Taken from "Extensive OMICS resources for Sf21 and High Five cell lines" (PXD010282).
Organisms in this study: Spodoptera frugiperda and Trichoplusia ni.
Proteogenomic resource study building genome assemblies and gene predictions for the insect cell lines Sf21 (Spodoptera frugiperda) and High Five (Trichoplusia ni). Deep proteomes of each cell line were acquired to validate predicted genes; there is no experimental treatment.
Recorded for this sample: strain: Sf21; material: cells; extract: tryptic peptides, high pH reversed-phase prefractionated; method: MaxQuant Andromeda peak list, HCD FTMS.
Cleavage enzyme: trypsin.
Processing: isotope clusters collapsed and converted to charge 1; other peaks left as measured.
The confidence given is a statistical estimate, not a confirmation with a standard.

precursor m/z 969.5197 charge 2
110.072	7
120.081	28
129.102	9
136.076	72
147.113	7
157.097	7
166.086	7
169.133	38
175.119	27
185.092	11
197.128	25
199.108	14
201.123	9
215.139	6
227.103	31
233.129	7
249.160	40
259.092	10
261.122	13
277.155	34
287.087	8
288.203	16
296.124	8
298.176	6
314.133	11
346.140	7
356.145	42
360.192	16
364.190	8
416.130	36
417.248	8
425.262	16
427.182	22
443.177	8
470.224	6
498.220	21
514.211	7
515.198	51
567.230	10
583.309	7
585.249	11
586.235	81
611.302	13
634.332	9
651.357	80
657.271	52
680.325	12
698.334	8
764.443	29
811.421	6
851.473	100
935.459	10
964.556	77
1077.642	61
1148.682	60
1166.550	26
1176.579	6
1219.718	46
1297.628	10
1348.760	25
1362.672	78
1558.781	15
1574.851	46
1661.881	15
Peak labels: y1+ at 175.119 | y2+ at 288.203 | y3+ at 425.262 | y5+ at 651.357 | y6+ at 764.443 | y7+ at 851.473 | y8+ at 964.556 | y9+ at 1077.642 | y10+ at 1148.682 | y11+ at 1219.718 | y12+ at 1348.760 | y14+ at 1574.851 | y15+ at 1661.881 | b2+ at 277.155 | b3+ at 364.190 | y5-NH3+ at 634.332 | a2+ at 249.160 | int(SP-CO) at 157.097 | int(SP) at 185.092 | int(PE-CO) at 199.108 | int(LS) at 201.123 | int(PE) at 227.103 | int(EE) at 259.092 | int(SPE-H2O) at 296.124 | int(LSP) at 298.176 | int(SPE) at 314.133 | int(PEE) at 356.145 | int(PEEA) at 427.182 | int(SPEE) at 443.177 | int(PEEAA) at 498.220 | int(PEEAAL) at 611.302 | immonium H at 110.072 | immonium Y at 136.076
Candidate peptides: {"YLSPEEAALLSLPEHLR": "confident, 99%"}
Modified residues: none | Precursor error: -0.5 ppm | Share of listed intensity explained: 62% | Measured neutral mass: 1937.025 Da